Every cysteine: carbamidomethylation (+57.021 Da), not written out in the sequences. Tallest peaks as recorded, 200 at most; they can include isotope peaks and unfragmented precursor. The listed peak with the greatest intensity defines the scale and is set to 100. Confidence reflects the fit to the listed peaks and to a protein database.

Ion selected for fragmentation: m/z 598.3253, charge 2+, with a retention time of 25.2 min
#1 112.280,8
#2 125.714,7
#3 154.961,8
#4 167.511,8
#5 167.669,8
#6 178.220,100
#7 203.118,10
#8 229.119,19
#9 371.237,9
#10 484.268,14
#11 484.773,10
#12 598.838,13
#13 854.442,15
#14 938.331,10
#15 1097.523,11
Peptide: VELAEK(gg)HQK - 0.70; VELAEKHQK(gg) - 0.20
Positional isomers that this scan does not fully resolve.
Observed mass: 1194.636 Da
Annotation for the leading candidate: b2 (229.119) | y7++ (484.268) | y7++ isotope (484.773) | y6 (854.442)

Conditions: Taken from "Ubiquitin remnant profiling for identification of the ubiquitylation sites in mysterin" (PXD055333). The analysed material came from Homo sapiens. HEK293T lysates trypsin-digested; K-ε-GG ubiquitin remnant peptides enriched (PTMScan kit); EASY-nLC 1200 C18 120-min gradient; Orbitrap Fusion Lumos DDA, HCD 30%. Enzyme: trypsin. Fragmentation by HCD; spectra measured on Orbitrap Fusion Lumos.